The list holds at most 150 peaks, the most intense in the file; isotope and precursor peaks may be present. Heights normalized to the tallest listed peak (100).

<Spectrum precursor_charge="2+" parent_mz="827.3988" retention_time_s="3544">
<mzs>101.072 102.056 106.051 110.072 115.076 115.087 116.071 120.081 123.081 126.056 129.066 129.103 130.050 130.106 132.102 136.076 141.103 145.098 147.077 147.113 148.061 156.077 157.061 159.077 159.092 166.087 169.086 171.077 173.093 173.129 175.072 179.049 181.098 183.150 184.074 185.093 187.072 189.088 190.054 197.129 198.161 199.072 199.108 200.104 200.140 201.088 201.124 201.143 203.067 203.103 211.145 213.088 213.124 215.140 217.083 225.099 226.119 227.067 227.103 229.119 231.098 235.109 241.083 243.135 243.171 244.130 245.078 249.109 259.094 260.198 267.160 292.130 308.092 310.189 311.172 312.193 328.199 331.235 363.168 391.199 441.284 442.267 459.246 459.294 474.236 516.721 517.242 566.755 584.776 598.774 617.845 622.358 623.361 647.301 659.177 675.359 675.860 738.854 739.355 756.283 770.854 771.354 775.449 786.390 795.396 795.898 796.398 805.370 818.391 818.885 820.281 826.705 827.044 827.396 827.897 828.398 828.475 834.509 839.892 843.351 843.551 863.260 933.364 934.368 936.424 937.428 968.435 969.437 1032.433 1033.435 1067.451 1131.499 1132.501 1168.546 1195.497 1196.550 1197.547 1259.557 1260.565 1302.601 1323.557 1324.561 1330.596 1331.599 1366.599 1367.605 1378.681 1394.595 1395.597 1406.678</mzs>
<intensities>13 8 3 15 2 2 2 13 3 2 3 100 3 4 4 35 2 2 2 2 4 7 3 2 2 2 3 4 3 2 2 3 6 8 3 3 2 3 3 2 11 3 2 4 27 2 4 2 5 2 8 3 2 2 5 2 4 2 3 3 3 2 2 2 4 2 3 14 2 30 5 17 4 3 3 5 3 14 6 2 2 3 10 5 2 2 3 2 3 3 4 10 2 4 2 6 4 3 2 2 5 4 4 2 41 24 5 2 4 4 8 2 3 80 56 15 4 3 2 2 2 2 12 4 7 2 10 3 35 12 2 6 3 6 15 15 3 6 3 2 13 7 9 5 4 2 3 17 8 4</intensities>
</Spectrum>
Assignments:
132.102,y1
260.198,y2
331.235,y3
459.294,y4
622.358,y5
834.509,y7
617.845,y10(2+)
675.359,y11(2+)
190.054,b1
820.281,b6
933.364,b7
1032.433,b8
516.721,b8(2+)
1195.497,b9
1323.557,b10
1394.595,b11
243.171,y2-NH3
441.284,y4-H2O
442.267,y4-NH3
241.083,b2-CH4SO
756.283,b6-CH4SO
968.435,b8-CH4SO
1131.499,b9-CH4SO
1259.557,b10-CH4SO
1330.596,b11-CH4SO
1366.599,a11
795.396,prec-CH4SO(2+)
818.391,prec-H2O(2+)
827.396,prec(2+)
328.199,internal-QAK
363.168,internal-YQA
391.199,internal-VYQ
101.072,Imm-Q
102.056,Imm-E
136.076,Imm-Y
623.361,y5 isotope
675.860,y11(2+) isotope
795.898,prec-CH4SO(2+) isotope
796.398,prec-CH4SO(2+) 2nd isotope
827.897,prec(2+) isotope
828.398,prec(2+) 2nd isotope
934.368,b7 isotope
969.437,b8-CH4SO isotope
1033.435,b8 isotope
1132.501,b9-CH4SO isotope
1260.565,b10-CH4SO isotope
1324.561,b10 isotope
1331.599,b11-CH4SO isotope
1367.605,a11 isotope
1395.597,b11 isotope
Possible sequences:
* [+42.0106]-M[+15.9949]DDREDLVYQAKL	confident, 99%
Elemental formula: C70H112N18O26S | Precursor error: +6.9 ppm | Matched intensity: 53% | Bond coverage: 10 of 12 | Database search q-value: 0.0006 | Protein's organism: Mus musculus

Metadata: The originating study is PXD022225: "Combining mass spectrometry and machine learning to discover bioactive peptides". The sample derives from Mus musculus. The sample: material: brain; strain: C57BL/KS; genotype: Lepr db/+; health: lean control; time: age 15 weeks. Undigested sample; no protease applied. Precursor fragmentation: HCD.